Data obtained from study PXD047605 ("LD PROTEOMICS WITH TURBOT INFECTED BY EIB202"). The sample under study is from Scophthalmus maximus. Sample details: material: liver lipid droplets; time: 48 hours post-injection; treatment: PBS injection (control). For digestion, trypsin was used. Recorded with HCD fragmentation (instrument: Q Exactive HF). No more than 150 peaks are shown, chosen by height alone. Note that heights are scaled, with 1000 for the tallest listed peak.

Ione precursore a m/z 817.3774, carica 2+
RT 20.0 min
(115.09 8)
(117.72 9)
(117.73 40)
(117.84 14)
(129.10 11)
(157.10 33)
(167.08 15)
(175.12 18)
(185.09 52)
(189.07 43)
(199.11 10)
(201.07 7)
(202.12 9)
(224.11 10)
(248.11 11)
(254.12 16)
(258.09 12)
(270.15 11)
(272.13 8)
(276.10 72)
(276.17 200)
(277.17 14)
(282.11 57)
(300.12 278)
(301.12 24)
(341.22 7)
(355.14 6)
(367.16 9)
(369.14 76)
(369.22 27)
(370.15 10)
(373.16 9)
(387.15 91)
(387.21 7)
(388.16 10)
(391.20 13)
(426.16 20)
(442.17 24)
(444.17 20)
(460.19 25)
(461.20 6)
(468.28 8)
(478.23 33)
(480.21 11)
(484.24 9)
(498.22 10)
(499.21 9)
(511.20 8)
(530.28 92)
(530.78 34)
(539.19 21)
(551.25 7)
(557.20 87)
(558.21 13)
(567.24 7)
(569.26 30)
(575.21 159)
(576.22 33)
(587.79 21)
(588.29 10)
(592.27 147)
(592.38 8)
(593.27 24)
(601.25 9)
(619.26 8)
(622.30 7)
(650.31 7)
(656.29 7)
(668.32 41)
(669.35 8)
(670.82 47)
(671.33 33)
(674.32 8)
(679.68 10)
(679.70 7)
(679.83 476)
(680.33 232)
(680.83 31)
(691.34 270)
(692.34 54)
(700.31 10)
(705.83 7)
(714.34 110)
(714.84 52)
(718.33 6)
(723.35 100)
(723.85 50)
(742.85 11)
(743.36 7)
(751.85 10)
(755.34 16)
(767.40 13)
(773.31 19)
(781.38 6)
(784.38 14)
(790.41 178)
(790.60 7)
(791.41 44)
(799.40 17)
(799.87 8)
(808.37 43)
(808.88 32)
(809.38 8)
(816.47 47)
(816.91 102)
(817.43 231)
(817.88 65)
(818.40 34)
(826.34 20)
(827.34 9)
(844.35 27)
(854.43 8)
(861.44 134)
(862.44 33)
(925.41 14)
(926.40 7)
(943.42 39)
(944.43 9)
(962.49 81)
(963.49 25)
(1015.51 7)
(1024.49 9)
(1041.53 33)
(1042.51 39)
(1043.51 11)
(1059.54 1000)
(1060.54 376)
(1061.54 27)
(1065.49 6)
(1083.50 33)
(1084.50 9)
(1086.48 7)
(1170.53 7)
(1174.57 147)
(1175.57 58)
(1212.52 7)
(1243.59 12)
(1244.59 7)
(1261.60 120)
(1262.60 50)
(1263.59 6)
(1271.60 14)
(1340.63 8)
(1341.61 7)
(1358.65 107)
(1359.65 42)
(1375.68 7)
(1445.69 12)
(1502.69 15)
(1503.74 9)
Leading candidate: MGSPSDPTAVVNSDTR
Confidence in the match: 0.99
Close rivals: none found
Formula: C65H108N20O27S; Calculated monoisotopic mass: 1632.7413 Da; Precursor error: -0.7 ppm; Matched intensity: 82%; Bond coverage: 14 of 15; Order taken from the database: M1-G2
Peak annotations: 175.12 y1, 276.17 y2, 391.20 y3, 478.23 y4, 592.27 y5, 691.34 y6, 790.41 y7, 861.44 y8, 962.49 y9, 1059.54 y10, 530.28 y10^2, 1174.57 y11, 587.79 y11^2, 1261.60 y12, 1358.65 y13, 679.83 y13^2, 1445.69 y14, 723.35 y14^2, 189.07 b2, 276.10 b3, 373.16 b4, 460.19 b5, 575.21 b6, 773.31 b8, 844.35 b9, 943.42 b10, 1041.53 y10-H2O, 1042.51 y10-NH3, 1243.59 y12-H2O, 622.30 y12-H2O^2, 1340.63 y13-H2O, 670.82 y13-H2O^2, 714.34 y14-H2O^2, 742.85 y15-H2O^2, 258.09 b3-H2O, 355.14 b4-H2O, 442.17 b5-H2O, 557.20 b6-H2O, 826.34 b9-H2O, 925.41 b10-H2O, 248.11 a3, 808.37 precursor-H2O^2, 157.10 SP-CO internal, 167.08 SP-H2O internal, 185.09 SP internal, 199.11 PT internal, 282.11 PSD-H2O internal, 300.12 PSD internal, 387.15 SPSD internal, 468.28 PTAVV internal, 569.26 PSDPTA internal, 277.17 y2 13C, 301.12 PSD internal 13C, 388.16 SPSD internal 13C, 530.78 y10^2 13C, 576.22 b6 13C, 588.29 y11^2 13C, 593.27 y5 13C, 671.33 y13-H2O^2 13C, 680.33 y13^2 13C, 680.83 y13^2 13C2, 692.34 y6 13C, 714.84 y14-H2O^2 13C, 723.85 y14^2 13C, 743.36 y15-H2O^2 13C, 791.41 y7 13C, 808.88 precursor-H2O^2 13C, 809.38 precursor-H2O^2 13C2, 827.34 b9-H2O 13C, 862.44 y8 13C, 963.49 y9 13C, 1043.51 y10-NH3 13C, 1060.54 y10 13C, 1061.54 y10 13C2, 1175.57 y11 13C, 1244.59 y12-H2O 13C, 1262.60 y12 13C, 1359.65 y13 13C